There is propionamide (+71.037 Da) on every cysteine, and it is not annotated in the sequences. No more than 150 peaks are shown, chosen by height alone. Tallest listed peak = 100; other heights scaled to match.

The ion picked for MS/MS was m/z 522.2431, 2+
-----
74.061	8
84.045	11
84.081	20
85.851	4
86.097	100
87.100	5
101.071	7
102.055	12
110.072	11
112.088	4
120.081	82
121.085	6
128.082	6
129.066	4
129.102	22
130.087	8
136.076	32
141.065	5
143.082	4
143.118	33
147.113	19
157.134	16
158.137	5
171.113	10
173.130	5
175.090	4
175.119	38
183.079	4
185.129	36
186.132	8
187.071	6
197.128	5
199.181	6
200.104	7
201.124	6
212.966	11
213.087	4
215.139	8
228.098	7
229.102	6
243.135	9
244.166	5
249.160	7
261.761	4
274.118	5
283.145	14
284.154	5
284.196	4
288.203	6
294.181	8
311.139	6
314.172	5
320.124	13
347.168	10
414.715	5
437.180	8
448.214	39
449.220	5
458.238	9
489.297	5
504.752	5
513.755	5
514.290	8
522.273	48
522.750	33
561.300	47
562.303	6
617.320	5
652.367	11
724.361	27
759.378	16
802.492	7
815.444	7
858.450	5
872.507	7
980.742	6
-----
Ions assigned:
m/z 175.12: y1 +R
m/z 347.17: y3 +GD
m/z 448.21: y4 +T
m/z 561.30: y5 +I
m/z 724.36: y6 +Y
m/z 320.12: b3 +GDF
m/z 197.13: internal IT-H2O
m/z 215.14: internal IT
m/z 283.15: internal FY-CO
m/z 311.14: internal FY
m/z 74.06: imm. T
m/z 86.10: imm. L/I
m/z 112.09: imm. R-NH3
m/z 120.08: imm. F
m/z 136.08: imm. Y
m/z 87.10: imm. L/I+i
m/z 121.09: imm. F+i
m/z 449.22: y4+i
m/z 562.30: y5+i
Candidate peptides:
- GDFYITGDR (very high)
Mods: none; Chemical formula: C46H66N12O16; Monoisotopic mass: 1042.4720 Da; Precursor mass error: -0.3 ppm; Matched intensity: 45%; Bond coverage: 5 of 8; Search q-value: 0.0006; Source protein: medium-chain acyl-CoA ligase (ACSM5, E1BHV3); Precursor neutral mass: 1042.472 Da; Stretches of unproven order: G1-F3, G7-D8

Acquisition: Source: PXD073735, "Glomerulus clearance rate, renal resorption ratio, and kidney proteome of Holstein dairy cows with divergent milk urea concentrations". The sample was obtained from Bos taurus. The sample was digested using trypsin. Measured on Q Exactive HF.